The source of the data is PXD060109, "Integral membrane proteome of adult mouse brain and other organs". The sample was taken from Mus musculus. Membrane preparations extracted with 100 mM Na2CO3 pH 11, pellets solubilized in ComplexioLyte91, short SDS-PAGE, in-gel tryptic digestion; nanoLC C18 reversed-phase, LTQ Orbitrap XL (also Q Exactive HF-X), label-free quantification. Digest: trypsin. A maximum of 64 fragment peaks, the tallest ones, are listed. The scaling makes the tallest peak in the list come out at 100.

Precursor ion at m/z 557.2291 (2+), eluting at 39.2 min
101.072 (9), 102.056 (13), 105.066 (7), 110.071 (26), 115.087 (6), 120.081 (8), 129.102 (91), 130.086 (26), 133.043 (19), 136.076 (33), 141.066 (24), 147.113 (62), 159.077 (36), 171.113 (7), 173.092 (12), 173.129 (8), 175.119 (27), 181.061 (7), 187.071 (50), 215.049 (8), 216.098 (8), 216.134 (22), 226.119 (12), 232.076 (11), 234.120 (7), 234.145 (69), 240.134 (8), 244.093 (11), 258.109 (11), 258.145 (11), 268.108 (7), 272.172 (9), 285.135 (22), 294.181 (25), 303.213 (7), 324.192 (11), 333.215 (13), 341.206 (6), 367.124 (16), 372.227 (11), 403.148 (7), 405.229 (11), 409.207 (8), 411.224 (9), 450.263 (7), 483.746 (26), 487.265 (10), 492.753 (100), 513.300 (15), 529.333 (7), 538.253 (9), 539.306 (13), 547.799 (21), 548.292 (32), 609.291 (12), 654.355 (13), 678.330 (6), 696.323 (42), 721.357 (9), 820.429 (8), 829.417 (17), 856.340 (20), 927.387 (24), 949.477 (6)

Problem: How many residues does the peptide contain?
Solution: A total of 10 residues.

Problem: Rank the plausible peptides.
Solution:
1) GEAC(cam)SAEDFK (almost certain, 99%)

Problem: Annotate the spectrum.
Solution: 102.056 (immonium E), 120.081 (immonium F), 129.102 (y1-H2O), 130.086 (y1-NH3), 133.043 (immonium C(cam)), 147.113 (y1), 159.077 (a2), 187.071 (b2), 258.109 (b3), 294.181 (y2), 403.148 (internal SAED), 409.207 (y3), 538.253 (y4), 609.291 (y5), 696.323 (y6), 856.340 (y7), 927.387 (y8)

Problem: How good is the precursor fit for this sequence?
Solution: The calculated m/z is 557.2295, so the error is -0.7 ppm.